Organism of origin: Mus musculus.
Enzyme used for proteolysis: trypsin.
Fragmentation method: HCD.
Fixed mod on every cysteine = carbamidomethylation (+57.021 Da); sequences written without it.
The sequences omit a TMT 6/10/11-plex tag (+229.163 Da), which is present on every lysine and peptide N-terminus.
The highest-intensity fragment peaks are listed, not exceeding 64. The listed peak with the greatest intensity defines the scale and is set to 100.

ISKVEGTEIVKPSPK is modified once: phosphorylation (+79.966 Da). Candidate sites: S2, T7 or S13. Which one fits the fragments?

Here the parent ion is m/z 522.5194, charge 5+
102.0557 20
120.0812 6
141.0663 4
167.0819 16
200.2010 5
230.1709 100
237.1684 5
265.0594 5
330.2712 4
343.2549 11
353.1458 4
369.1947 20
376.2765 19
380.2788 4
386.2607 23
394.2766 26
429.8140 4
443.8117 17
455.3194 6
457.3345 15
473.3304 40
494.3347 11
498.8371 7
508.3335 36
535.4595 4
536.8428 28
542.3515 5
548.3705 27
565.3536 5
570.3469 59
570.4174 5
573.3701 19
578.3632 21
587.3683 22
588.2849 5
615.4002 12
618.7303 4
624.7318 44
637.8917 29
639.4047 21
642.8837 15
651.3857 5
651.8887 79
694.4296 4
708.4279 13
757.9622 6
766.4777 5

Putting the modification on S13 matches b7^2 at 587.3683, b11^3 at 624.7318 and b8^2 at 651.8887; putting it on T7 does not. Compatible with b5^2 at 508.3335, b11^3 at 624.7318 and b8^2 at 651.8887: S13. Not compatible: S2. The site turns out to be S13: ISKVEGTEIVKPS(ph)PK.

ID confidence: confident
Ion assignments: 376.2765 -> y1; 473.3304 -> y2; 237.1684 -> y2^2; 369.1947 -> y4^2; 343.2549 -> b1; 394.2766 -> b3^2; 443.8117 -> b4^2; 508.3335 -> b5^2; 536.8428 -> b6^2; 587.3683 -> b7^2; 651.8887 -> b8^2; 708.4279 -> b9^2; 757.9622 -> b10^2; 624.7318 -> b11^3; 455.3194 -> y2-H2O; 542.3515 -> y3-H3PO4; 639.4047 -> y4-H3PO4; 498.8371 -> y5-H3PO4^2; 548.3705 -> y6-H3PO4^2; 578.3632 -> b7-H2O^2; 642.8837 -> b8-H2O^2; 265.0594 -> int(PS(ph)); 457.3345 -> int(KV); 570.4174 -> int(IVK); 102.0557 -> immonium E; 230.1709 -> whole tag